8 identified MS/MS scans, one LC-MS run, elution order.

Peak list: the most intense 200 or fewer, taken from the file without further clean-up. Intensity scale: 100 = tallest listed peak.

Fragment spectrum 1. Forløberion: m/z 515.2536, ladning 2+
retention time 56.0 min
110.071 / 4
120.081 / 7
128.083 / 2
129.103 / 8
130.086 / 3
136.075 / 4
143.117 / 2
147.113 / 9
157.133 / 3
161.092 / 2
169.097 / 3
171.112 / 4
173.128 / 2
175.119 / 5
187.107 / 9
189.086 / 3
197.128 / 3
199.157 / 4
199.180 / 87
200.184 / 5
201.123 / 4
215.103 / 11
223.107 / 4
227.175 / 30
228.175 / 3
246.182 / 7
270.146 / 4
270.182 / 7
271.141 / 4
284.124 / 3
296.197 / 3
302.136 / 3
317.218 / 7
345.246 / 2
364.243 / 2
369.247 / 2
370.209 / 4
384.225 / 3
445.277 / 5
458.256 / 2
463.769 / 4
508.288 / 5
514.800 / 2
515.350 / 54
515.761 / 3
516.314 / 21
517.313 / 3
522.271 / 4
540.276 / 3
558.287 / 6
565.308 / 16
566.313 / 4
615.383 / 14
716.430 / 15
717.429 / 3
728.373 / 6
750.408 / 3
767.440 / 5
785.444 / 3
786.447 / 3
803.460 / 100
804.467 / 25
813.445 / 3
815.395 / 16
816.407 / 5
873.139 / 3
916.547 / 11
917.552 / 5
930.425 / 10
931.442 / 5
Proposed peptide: VDSYGGYLR
How sure: very strong
Annotation: 815.395 y7, 565.308 y5, 215.103 b2, 930.425 y8, 187.107 a2, 728.373 y6, 175.119 y1, 508.288 y4, 566.313 y5 13C, 136.075 Y immonium, 284.124 b3-H2O, 302.136 b3
Another precursor seems to contribute: LLSTVAQAVK, charge 2, m/z 515.32; its peaks: 147.113 y1, 227.175 b2, 246.182 y2, 317.218 y3, 445.277 y4, 516.314 y5, 615.383 y6, 716.430 y7, 803.460 y8, 916.547 y9

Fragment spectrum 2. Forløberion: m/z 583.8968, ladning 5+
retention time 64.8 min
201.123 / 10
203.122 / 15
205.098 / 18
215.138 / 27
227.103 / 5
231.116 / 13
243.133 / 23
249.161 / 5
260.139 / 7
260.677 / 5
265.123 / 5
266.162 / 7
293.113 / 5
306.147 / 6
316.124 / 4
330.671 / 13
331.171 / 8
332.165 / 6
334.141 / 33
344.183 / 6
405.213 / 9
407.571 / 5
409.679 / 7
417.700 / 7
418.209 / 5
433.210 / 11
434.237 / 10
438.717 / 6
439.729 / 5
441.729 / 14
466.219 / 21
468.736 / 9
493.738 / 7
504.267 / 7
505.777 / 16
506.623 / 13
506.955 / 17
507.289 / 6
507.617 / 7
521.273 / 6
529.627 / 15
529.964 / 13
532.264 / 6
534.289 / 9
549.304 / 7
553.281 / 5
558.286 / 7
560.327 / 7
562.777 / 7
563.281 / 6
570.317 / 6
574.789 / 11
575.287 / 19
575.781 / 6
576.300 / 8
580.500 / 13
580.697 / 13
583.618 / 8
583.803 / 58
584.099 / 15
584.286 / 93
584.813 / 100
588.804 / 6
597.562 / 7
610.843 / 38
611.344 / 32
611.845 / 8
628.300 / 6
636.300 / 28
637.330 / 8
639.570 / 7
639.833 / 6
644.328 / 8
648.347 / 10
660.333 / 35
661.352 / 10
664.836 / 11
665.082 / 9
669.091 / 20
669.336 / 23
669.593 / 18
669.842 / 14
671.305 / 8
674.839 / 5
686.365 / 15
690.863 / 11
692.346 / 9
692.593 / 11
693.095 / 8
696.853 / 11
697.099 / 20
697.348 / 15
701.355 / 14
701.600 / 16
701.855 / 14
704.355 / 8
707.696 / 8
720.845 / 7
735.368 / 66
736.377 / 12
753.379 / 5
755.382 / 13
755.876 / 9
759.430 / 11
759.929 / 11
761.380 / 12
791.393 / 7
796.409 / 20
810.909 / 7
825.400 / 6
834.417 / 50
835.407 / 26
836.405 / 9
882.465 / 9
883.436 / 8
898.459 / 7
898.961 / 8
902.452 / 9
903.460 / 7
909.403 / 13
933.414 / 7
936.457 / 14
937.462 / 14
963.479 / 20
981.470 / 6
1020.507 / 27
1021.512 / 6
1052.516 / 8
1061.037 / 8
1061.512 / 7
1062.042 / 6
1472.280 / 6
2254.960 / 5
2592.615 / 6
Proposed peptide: IETWHKPDLGTQENVHKLEPETWK
How sure: strong
Annotation: 660.333 y5, 215.138 a2, 243.133 b2, 330.671 y5^2, 580.500 prec-NH3^5, 755.382 y12^2, 580.697 prec-NH3^5 13C, 690.863 y11^2, 434.237 y3, 902.452 y7, 898.961 y15^2 13C, 707.696 y18^3, 1061.037 y18^2, 331.171 y5^2 13C, 1052.516 y18-NH3^2, 810.909 y13-NH3^2, 898.459 y15^2, 903.460 y7 13C, 639.833 b11^2, 825.400 b14^2, 344.183 b3

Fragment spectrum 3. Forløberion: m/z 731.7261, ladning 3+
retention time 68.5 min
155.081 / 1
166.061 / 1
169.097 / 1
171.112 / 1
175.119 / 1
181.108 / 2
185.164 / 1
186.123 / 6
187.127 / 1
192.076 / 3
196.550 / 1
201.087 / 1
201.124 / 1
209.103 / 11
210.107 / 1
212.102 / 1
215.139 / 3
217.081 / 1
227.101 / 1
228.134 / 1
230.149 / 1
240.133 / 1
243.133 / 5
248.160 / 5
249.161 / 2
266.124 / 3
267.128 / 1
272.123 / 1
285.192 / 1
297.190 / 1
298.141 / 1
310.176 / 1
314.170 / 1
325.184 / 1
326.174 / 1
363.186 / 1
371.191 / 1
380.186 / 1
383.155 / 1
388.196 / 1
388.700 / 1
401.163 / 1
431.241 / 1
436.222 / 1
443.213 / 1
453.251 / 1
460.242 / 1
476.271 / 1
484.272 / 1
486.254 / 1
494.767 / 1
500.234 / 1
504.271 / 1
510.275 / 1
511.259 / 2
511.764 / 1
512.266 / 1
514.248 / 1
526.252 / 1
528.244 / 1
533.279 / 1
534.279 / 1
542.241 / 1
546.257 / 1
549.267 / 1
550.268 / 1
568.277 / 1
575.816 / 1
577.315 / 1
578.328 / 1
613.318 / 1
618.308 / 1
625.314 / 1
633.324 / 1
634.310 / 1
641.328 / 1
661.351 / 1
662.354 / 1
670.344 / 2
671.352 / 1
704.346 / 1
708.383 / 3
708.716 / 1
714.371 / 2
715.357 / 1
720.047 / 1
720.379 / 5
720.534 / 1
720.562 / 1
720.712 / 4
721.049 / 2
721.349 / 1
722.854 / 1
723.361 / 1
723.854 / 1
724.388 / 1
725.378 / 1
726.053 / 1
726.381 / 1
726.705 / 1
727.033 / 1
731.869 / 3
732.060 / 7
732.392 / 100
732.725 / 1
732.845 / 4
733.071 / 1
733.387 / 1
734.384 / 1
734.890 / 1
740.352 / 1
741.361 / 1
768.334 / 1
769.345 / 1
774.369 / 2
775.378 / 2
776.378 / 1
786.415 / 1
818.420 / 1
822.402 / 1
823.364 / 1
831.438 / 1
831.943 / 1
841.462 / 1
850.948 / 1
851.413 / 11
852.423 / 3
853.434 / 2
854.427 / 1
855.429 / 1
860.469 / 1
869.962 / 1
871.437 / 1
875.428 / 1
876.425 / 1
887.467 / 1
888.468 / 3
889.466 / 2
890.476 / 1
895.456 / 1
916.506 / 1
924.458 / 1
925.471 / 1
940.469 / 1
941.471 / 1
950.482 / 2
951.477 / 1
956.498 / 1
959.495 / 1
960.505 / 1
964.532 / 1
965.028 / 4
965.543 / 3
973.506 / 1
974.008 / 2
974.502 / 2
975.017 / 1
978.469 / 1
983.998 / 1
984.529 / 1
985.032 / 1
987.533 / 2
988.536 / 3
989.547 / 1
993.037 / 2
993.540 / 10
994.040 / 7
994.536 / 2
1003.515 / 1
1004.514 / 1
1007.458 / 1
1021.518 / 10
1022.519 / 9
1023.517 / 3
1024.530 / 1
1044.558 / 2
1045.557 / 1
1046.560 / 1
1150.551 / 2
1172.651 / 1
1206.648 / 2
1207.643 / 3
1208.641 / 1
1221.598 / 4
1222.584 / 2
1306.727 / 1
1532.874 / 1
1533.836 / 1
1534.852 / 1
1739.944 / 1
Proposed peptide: AHGPGLQGGLVGKPAEFTIDTK
How sure: very strong
Annotation: 209.103 b2, 1021.518 y9, 1022.519 y9 13C, 248.160 y2, 888.468 b10, 266.124 b3, 1023.517 y9 13C2, 1207.643 y11 13C, 988.536 b11 13C, 993.037 y20^2, 987.533 b11, 889.466 b10 13C, 775.378 b9, 181.108 a2, 249.161 y2 13C, 1044.558 b12, 1206.648 y11, 511.259 y9^2, 511.764 y9^2 13C, 363.186 y3, 1045.557 b12 13C, 210.107 b2 13C, 724.388 y6, 726.053 prec-NH3^3, 533.279 b6, 964.532 y19^2, 860.469 a10, 298.141 int. PAE, 512.266 y9^2 13C2, 726.381 prec-NH3^3 13C, 662.354 b15-NH3^2, 984.529 y20-NH3^2, 890.476 b10 13C2, 577.315 y5, 1208.641 y11 13C2, 989.547 b11 13C2, 776.378 b9 13C, 267.128 b3 13C, 924.458 y8, 476.271 y4, 1046.560 b12 13C2, 228.134 int. GGL, 985.032 y20-NH3^2 13C, 388.196 b9^2, 230.149 y2-H2O, 1004.514 y9-H2O 13C, 1172.651 b13, 973.506 b20^2, 436.222 b10-NH3^2, 297.190 int. KPA, 546.257 int. PAEFT, 1003.515 y9-H2O, 325.184 int. GPGL, 285.192 int. VGK, 871.437 b10-NH3, 212.102 int. GPG, 850.948 b18-NH3^2, 534.279 b6 13C, 388.700 b9^2 13C

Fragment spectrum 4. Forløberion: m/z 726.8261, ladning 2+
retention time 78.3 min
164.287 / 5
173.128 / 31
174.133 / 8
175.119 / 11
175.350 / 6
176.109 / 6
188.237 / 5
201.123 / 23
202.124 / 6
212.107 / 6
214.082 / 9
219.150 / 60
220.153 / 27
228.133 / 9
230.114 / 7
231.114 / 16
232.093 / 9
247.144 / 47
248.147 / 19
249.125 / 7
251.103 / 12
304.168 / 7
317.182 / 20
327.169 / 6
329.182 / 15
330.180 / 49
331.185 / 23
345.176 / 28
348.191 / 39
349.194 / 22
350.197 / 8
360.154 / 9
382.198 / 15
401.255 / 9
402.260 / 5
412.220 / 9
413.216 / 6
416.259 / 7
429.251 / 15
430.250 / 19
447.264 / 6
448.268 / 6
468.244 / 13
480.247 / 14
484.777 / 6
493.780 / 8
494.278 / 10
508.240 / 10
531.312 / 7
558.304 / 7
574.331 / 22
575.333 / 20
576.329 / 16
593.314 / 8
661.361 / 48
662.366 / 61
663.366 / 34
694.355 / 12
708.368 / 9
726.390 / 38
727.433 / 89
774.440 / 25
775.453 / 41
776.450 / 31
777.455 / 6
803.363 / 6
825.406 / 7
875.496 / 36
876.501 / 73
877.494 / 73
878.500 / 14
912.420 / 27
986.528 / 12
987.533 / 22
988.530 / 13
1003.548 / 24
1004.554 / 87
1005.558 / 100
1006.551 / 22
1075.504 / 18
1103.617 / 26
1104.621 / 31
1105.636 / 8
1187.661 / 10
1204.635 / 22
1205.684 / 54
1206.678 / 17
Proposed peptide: FTEYSMTSSIMR
How sure: strong
Annotation: 912.420 y8, 1075.504 y9, 231.114 b2-H2O, 694.355 y6, 175.119 y1, 360.154 b3-H2O, 593.314 y5, 825.406 y7, 249.125 b2
Another precursor seems to contribute: FVTVQTISGTGALR, charge 2, m/z 725.41; its peaks: 247.144 b2, 348.191 b3, 447.264 b4, 574.331 y6, 875.496 y9

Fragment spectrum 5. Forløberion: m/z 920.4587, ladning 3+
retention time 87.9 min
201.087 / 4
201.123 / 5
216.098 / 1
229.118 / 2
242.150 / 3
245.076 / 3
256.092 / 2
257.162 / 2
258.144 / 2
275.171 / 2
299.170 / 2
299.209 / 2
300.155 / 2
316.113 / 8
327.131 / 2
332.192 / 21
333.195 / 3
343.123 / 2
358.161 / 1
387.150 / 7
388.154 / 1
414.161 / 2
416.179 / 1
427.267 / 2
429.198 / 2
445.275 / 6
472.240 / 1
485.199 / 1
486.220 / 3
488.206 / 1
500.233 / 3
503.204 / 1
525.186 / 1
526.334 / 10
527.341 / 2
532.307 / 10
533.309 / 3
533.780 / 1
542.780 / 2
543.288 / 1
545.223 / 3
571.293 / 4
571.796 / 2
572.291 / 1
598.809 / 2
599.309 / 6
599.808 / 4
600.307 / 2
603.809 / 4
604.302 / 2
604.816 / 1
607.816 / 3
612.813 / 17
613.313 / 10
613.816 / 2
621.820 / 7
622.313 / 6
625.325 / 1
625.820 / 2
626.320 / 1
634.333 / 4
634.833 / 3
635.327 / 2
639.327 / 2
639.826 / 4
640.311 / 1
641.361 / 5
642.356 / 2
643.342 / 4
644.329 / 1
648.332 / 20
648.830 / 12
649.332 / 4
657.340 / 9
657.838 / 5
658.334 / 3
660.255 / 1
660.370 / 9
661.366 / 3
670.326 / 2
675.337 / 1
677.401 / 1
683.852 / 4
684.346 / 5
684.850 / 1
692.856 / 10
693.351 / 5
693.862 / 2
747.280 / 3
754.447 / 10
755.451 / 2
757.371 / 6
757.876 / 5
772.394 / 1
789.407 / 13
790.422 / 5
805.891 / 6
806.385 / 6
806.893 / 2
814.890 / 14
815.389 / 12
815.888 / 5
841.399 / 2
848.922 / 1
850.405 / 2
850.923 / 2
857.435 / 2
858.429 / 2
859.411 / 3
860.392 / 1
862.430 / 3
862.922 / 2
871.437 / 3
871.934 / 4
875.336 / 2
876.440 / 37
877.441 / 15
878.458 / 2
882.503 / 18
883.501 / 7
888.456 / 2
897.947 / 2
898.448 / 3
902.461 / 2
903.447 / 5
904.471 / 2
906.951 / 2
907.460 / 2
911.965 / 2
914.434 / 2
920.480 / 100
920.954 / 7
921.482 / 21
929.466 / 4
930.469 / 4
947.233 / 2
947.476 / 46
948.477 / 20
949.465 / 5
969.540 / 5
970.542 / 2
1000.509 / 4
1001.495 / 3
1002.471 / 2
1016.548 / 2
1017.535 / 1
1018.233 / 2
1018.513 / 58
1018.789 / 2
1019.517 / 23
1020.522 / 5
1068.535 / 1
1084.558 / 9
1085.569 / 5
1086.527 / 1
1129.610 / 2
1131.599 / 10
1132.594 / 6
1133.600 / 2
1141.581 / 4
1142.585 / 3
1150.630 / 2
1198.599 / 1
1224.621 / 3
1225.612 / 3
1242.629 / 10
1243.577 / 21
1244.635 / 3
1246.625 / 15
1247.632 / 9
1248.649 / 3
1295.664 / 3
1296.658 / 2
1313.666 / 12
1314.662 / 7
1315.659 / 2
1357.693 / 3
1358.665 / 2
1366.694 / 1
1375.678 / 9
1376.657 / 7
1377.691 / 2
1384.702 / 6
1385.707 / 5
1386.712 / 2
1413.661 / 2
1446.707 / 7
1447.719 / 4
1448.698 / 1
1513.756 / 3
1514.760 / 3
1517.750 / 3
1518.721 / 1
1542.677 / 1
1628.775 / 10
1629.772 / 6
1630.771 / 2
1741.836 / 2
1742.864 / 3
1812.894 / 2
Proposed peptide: KGLQVDLQSDGTAAEDIAASEQSLGQK
How sure: very strong
Annotation: 1018.513 y10, 947.476 y9, 876.440 y8, 1019.517 y10 13C, 332.192 y3, 648.332 b13-H2O^2, 948.477 y9 13C, 882.503 b8, 612.813 b12-H2O^2, 1246.625 y12, 877.441 y8 13C, 814.890 b16^2, 789.407 y7, 648.830 b13-H2O^2 13C, 815.389 b16^2 13C, 1313.666 b13, 1628.775 b16, 613.313 b12-H2O^2 13C, 1242.629 b12, 526.334 b5, 532.307 y5, 1131.599 y11, 692.856 b14^2, 754.447 b7, 1375.678 y13, 657.340 b13^2, 660.370 y6, 1084.558 b10, 1247.632 y12 13C, 316.113 int. AED, 1314.662 b13 13C, 883.501 b8 13C, 621.820 b12^2, 1446.707 y14, 387.150 int. AAED, 805.891 b16-H2O^2, 1629.772 b16 13C, 445.275 y4, 1384.702 b14, 1132.594 y11 13C, 757.371 b15^2, 806.385 b16-H2O^2 13C, 641.361 b6, 1085.569 b10 13C, 757.876 b15^2 13C, 969.540 b9, 657.838 b13^2 13C, 815.888 b16^2 13C2, 201.123 int. SL, 1020.522 y10 13C2, 684.346 b14-NH3^2, 1385.707 b14 13C, 1447.719 y14 13C, 1141.581 b11, 1000.509 y10-H2O, 871.934 b17^2 13C, 649.332 b13-H2O^2 13C2, 571.293 b11^2, 683.852 b14-H2O^2, 643.342 y6-NH3, 201.087 int. AE, 929.466 y9-H2O, 930.469 y9-H2O 13C, 533.309 y5 13C, 1142.585 b11 13C, 245.076 int. ED, 658.334 b13^2 13C2, 871.437 b17^2, 862.430 b17-H2O^2, 333.195 y3 13C, 1001.495 y10-NH3, 1224.621 b12-H2O, 1295.664 b13-H2O, 1514.760 b15 13C, 1517.750 y15, 859.411 y8-NH3, 1513.756 b15, 898.448 b18-H2O^2 13C, 242.150 int. LQ, 275.171 y2, 1133.600 y11 13C2, 906.951 b18^2, 299.170 int. GLQ, 258.144 y2-NH3, 427.267 b4, 1630.771 b16 13C2, 970.542 b9 13C, 642.356 y6-H2O, 1812.894 b18, 755.451 b7 13C, 229.118 int. DL, 613.816 b12-H2O^2 13C2, 907.460 b18^2 13C, 571.796 b11^2 13C, 542.780 b10^2, 806.893 b16-H2O^2 13C2, 1315.659 b13 13C2, 897.947 b18-H2O^2, 527.341 b5 13C, 257.162 y2-H2O, 299.209 b3, 1386.712 b14 13C2, 1296.658 b13-H2O 13C, 1366.694 b14-H2O, 358.161 int. EDI, 216.098 int. QS, 388.154 int. AAED 13C, 533.780 b10-H2O^2, 416.179 int. ASEQ, 684.850 b14-NH3^2 13C
Another precursor seems to contribute: AVEEGIPAFTC[+57.0215]EEYVK, charge 2, m/z 921.44; its peaks: 300.155 b3, 429.198 b4, 486.220 b5, 1413.661 y12

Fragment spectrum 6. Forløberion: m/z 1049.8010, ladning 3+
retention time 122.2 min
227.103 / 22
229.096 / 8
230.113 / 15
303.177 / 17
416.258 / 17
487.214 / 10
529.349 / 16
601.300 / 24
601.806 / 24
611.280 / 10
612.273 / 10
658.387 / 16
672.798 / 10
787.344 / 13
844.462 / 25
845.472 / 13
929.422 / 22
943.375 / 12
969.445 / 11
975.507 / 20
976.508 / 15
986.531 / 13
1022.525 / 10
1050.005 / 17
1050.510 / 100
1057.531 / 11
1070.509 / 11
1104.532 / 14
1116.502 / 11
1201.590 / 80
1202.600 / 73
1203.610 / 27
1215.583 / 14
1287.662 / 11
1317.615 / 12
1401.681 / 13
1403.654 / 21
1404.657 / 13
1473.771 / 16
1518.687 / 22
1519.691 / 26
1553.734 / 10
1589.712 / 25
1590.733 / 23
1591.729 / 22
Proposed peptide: TQAGEAAGGWTGQETLADSDPEMWELLQR
How sure: strong
Annotation: 1201.590 y9, 1202.600 y9 13C, 1203.610 y9 13C2, 1519.691 y12 13C, 1589.712 y13, 844.462 y6, 601.300 y9^2, 601.806 y9^2 13C, 227.103 int. PE, 929.422 b10, 1518.687 y12, 1403.654 y11, 975.507 y7, 416.258 y3, 303.177 y2, 658.387 y5, 529.349 y4, 230.113 b2, 976.508 y7 13C, 1104.532 y8, 845.472 y6 13C, 1404.657 y11 13C, 487.214 b5, 612.273 b7-NH3, 611.280 b7-H2O

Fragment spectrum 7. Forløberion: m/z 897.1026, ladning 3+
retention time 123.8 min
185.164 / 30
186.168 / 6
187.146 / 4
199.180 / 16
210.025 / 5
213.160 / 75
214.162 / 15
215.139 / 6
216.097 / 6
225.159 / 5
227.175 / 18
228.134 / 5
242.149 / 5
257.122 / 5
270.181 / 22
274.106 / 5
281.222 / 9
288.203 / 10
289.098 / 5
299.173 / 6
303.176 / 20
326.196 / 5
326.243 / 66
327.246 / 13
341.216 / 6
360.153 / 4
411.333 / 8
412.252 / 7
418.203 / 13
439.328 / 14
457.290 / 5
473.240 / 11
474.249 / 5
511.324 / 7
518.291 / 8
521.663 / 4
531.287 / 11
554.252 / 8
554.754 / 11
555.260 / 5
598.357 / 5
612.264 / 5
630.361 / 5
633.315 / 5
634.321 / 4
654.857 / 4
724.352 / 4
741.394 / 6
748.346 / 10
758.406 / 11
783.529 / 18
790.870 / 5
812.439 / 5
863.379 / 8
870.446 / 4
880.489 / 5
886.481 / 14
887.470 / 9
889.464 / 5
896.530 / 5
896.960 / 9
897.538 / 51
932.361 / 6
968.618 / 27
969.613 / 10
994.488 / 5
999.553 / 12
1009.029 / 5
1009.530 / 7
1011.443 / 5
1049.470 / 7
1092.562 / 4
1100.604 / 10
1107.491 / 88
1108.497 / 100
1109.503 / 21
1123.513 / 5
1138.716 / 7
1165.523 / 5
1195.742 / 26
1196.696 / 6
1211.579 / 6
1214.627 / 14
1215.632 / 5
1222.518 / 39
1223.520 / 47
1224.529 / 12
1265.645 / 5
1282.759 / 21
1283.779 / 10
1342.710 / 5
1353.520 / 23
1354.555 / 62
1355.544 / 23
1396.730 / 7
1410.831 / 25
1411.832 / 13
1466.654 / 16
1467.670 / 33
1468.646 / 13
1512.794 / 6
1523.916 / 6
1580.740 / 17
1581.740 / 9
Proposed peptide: ELC[+57.0215]QSC[+57.0215]ATVQGLQNTLQQVLDQR
How sure: strong
Annotation: 303.176 y2, 886.481 y7, 1214.627 y10, 418.203 y3, 999.553 y8, 531.287 y4, 758.406 y6, 1100.604 y9, 1512.794 y13, 215.139 a2, 932.361 b8-H2O, 741.394 y6-NH3, 1342.710 y11, 630.361 y5, 812.439 y14-NH3^2, 1215.632 y10 13C
Another precursor seems to contribute: VAVLGASGGIGQPLSLLLK, charge 2, m/z 897.04; its peaks: 270.181 b3, 511.324 b6, 598.357 b7, 783.529 y7, 968.618 y9, 1138.716 y11, 1195.742 y12, 1410.831 y15, 1523.916 y16

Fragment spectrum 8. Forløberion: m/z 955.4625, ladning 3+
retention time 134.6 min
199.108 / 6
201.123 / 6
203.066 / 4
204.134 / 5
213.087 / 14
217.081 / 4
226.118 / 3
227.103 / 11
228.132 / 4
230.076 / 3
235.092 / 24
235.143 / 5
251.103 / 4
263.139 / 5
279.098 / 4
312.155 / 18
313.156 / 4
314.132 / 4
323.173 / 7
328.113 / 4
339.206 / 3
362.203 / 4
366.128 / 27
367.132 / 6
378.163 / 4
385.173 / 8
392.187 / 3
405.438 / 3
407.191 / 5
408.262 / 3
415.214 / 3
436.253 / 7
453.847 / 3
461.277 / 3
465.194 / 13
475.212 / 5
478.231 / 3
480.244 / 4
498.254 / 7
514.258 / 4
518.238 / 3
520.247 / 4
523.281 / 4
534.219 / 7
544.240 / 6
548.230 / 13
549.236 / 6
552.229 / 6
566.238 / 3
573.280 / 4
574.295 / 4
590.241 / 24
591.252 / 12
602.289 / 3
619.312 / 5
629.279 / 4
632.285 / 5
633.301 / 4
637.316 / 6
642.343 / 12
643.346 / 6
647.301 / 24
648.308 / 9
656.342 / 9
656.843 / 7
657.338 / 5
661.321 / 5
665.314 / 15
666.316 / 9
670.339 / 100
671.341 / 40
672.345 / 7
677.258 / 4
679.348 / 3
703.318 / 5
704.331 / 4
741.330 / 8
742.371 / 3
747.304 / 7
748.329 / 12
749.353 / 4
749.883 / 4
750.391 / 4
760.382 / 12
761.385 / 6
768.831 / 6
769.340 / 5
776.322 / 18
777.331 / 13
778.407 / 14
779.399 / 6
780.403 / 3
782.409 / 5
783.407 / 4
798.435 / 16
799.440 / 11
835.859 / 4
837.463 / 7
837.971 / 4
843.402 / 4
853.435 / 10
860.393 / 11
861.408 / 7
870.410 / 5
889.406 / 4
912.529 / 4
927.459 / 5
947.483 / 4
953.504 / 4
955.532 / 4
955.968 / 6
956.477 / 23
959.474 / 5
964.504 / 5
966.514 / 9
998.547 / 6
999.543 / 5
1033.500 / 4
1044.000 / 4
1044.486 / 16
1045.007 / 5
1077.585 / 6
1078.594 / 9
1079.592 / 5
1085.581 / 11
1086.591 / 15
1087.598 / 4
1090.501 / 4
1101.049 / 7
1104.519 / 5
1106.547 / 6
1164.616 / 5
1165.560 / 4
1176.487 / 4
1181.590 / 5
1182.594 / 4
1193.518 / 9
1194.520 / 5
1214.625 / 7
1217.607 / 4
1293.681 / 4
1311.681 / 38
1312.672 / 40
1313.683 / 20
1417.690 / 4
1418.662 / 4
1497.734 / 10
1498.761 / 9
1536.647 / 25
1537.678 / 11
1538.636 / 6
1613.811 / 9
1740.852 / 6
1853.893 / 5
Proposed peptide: SDYVSLLPDVYDWPESSLKPPQISE
How sure: very strong
Annotation: 670.339 y6, 671.341 y6 13C, 1311.681 y12, 366.128 b3, 590.241 int. PDVYD, 647.301 b6-H2O, 235.092 y2, 776.322 int. PDVYDW, 312.155 int. PDV, 798.435 y7, 665.314 b6, 465.194 b4, 777.331 int. PDVYDW 13C, 760.382 b7-H2O, 642.343 int. PESSLK, 1085.581 y10, 799.440 y7 13C, 666.316 b6 13C, 648.308 b6-H2O 13C, 656.342 y12^2, 656.843 y12^2 13C, 672.345 y6 13C2, 436.253 int. PPQI, 323.173 int. PPQ, 534.219 b5-H2O, 1214.625 y11, 367.132 b3 13C, 552.229 b5, 761.385 b7-H2O 13C, 998.547 y9, 637.316 a6, 643.346 int. PESSLK 13C, 999.543 y9 13C, 378.163 int. DYV, 313.156 int. PDV 13C, 217.081 y2-H2O, 573.280 y5, 1044.000 y18^2, 314.132 int. PES, 203.066 b2

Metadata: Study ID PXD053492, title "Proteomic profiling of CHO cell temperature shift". Sample: Cricetulus griseus. Experimental condition: strain: CHO-K1 (monoclonal antibody producing); material: cells; medium: SFM-II; treatment: 37 °C (no shift). Peptides were produced with trypsin as the protease. The fragmentation method was HCD, and the measurements were made on Orbitrap Eclipse.